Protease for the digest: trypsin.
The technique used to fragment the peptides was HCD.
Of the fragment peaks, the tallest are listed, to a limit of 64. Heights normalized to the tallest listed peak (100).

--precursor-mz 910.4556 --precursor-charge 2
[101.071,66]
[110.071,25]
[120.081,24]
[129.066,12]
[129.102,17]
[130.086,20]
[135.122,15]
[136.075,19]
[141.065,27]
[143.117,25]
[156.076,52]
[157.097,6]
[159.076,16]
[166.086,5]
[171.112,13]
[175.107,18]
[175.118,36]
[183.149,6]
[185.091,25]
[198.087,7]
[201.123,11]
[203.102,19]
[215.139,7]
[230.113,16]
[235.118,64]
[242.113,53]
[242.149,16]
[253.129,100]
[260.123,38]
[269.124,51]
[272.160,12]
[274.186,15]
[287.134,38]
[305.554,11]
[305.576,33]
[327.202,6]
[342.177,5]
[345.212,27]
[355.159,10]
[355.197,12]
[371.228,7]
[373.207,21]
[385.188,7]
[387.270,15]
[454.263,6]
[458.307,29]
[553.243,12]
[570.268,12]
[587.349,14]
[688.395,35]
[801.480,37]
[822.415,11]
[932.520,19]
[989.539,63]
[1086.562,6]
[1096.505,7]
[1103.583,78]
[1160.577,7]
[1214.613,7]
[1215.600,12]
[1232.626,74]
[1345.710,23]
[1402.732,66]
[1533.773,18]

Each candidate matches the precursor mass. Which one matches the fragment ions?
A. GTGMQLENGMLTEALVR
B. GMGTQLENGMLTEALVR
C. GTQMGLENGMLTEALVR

(C)
Tally of matched b and y ions: 13 for A, 12 for B and 16 for C.

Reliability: 99%
Matched peaks: 175.12: y1; 274.19: y2; 387.27: y3; 458.31: y4; 587.35: y5; 688.40: y6; 801.48: y7; 932.52: y8; 989.54: y9; 1103.58: y10; 1232.63: y11; 1345.71: y12; 1402.73: y13; 1533.77: y14; 159.08: b2; 287.13: b3; 1086.56: y10-NH3; 1214.61: y11-H2O; 1215.60: y11-NH3; 822.42: y15-H2O++; 141.07: b2-H2O; 269.12: b3-H2O; 570.27: b6-H2O; 143.12: int. GL-CO; 171.11: int. GL; 215.14: int. LT; 230.11: int. TQ; 101.07: Imm-Q